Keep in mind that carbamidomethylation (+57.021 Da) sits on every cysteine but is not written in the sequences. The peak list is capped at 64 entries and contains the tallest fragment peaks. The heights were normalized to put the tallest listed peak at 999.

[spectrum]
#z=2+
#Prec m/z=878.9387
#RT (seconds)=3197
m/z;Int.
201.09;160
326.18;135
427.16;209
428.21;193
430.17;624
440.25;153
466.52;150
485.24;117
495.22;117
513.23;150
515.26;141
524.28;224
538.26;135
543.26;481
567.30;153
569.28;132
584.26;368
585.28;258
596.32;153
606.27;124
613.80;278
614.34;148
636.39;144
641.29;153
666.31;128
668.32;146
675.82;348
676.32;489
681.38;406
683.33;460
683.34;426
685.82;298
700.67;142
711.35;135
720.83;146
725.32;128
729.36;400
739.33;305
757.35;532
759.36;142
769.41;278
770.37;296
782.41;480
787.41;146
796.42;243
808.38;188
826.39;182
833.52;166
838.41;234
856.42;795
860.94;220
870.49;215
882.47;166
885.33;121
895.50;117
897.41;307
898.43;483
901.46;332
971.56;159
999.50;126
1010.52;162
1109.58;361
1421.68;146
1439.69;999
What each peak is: 428.21: int(DVVN), 430.17: b4, 515.26: a5, 543.26: b5, 729.36: a7, 739.33: b7-H2O, 757.35: b7, 769.41: y8-H2O, 787.41: y8, 838.41: b8-H2O, 856.42: b8, 901.46: y9, 1421.68: b14-H2O, 1439.69: b14
Assignment: GDAWIDVVNPATEAVIS (prob. 90%)
Modified residues: none | Error: -2.9 ppm | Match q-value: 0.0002 | Peptide ends: one end was not made by the enzyme | Residues the ladder does not order: G1-W4, D6-V7, P10-A14, V15-S17

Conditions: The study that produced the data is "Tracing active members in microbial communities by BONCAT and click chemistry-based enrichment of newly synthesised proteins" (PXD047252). The study's record names Saccharomyces cerevisiae and Escherichia coli str. K-12 substr. W3110. Recorded for this sample: extract: newly synthesised protein eluate (amino acid-blocked streptavidin beads). Digestion was done with trypsin. Data acquired on Bruker Daltonics timsTOF series.